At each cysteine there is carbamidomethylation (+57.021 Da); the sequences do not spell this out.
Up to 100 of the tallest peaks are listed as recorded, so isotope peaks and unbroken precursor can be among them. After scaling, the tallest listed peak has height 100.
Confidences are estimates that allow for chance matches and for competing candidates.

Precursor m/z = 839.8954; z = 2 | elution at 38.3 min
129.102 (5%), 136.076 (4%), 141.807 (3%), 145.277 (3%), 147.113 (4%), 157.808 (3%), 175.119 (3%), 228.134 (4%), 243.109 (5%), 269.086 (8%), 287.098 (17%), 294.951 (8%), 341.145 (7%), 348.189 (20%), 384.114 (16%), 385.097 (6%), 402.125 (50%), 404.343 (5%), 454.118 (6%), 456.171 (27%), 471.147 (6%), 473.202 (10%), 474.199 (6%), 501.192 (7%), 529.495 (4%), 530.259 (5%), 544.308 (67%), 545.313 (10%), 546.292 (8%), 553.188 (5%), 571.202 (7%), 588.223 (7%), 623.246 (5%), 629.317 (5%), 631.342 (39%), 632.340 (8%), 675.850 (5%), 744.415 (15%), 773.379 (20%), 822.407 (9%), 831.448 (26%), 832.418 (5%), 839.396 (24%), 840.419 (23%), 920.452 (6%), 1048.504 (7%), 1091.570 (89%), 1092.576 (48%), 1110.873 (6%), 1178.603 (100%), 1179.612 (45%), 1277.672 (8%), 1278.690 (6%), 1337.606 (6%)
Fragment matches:
129.102 → y1-H2O
136.076 → Y immonium
147.113 → y1
269.086 → b3-H2O
287.098 → b3
348.189 → y3
384.114 → b4-H2O
385.097 → b4-NH3
402.125 → b4
473.202 → a5
501.192 → b5
544.308 → y5
545.313 → y5 M+1
546.292 → y10^2+
571.202 → b6-NH3
588.223 → b6
631.342 → y6
632.340 → y6 M+1
744.415 → y7
773.379 → y15-H2O^2+
831.448 → y8
1091.570 → y10
1092.576 → y10 M+1
1178.603 → y11
1179.612 → y11 M+1
1277.672 → y12
Likeliest peptide: DGNDVSPYSLSPVSNK, probability 90%
Cleavages seen: 10 of 15
Protein's organism: Homo sapiens
Measured neutral mass: 1677.776 Da
Residues the ladder does not order: D1-N3, P7-Y8, P12-V13, S14-N15

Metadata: In terms of species, the sample is from Homo sapiens. Fragmentation by HCD.